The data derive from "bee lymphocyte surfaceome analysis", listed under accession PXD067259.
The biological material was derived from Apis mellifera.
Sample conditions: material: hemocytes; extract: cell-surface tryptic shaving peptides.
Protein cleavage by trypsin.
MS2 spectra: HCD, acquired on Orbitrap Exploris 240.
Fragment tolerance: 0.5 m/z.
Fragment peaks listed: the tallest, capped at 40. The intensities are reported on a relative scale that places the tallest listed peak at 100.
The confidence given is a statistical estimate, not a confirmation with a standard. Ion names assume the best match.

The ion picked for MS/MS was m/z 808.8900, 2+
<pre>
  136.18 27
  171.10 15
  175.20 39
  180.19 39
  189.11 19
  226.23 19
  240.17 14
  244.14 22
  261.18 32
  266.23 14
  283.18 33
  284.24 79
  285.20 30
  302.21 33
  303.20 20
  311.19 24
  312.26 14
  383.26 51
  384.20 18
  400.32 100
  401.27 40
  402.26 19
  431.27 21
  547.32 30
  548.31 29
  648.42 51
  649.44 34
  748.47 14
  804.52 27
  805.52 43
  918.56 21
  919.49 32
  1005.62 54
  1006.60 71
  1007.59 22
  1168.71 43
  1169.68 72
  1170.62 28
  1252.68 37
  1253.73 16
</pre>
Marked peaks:
400.32  y(3)
284.24  b(3)-H2O
1005.62  y(9)
383.26  y(3)-NH3
648.42  y(5)
1168.71  y(10)
175.20  y(1)
302.21  b(3)
547.32  y(4)
804.52  y(7)
136.18  imm. Y
918.56  y(8)
431.27  b(4)-H2O
303.20  y(2)
189.11  b(2)
384.20  y(3)-NH3 isotope
171.10  b(2)-H2O
Candidate peptides:
1) STIM[Oxidation]YSNGVTFPQR | almost certain, 99%
PTMs: oxidation on M4 | Calculated monoisotopic mass: 1615.7664 Da | Explained intensity: 48% | Backbone bonds with an ion: 11 of 13 | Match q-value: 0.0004 | Organism: Apis mellifera | Specificity: one end was not made by the enzyme | Residues whose order the peaks leave open: S1-T2, G8-V9